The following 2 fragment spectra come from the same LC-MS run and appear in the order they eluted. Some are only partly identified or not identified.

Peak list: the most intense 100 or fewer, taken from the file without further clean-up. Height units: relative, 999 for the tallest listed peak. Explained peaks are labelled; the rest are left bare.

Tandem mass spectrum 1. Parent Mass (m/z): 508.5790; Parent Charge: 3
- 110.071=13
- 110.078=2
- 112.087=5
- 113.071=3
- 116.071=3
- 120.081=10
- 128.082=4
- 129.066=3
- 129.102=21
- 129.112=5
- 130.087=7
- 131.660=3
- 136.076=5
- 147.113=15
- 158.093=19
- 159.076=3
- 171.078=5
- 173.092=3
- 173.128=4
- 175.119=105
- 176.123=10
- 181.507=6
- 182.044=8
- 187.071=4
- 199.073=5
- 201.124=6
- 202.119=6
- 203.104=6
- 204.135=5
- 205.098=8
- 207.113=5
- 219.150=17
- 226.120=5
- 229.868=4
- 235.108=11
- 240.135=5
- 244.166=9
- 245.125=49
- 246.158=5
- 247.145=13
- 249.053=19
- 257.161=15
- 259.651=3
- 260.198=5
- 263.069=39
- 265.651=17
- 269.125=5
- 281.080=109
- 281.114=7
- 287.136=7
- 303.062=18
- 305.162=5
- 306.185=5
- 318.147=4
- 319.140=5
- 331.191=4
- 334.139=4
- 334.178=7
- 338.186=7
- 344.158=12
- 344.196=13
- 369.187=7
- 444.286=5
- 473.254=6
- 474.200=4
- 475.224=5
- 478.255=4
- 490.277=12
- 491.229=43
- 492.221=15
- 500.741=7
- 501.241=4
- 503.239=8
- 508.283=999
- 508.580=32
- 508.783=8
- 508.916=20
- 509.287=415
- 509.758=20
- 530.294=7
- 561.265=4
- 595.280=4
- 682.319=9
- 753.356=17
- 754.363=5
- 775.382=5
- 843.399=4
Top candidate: no peptide assigned

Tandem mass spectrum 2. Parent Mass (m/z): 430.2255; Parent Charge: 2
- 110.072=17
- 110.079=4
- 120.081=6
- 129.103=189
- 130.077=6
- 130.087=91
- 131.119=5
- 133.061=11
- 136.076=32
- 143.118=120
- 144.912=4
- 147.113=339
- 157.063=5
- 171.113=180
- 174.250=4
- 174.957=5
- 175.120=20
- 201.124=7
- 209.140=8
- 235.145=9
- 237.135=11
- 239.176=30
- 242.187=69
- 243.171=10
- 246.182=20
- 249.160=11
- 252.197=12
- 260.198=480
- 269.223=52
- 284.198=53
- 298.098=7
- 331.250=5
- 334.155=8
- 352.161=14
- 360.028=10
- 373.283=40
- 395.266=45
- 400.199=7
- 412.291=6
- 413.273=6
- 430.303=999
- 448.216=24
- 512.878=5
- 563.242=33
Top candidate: unassigned

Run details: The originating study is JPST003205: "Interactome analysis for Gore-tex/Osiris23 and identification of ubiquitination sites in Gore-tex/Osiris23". The sample originates from Drosophila melanogaster. The study asks how the ER protein Gore-tex/Osiris23 (Gox) drives nanopore formation in Drosophila olfactory hair cuticle through ER-phagy and endocytosis. Affinity purification mass spectrometry of tagged Gox expressed in S2 cells was used to find interacting proteins, and a PTM analysis mapped Gox ubiquitination sites. Sample details: strain: Schneider 2 (S2) cells; material: cultured cells; medium: Sf-900II serum-free medium. The digestion used trypsin.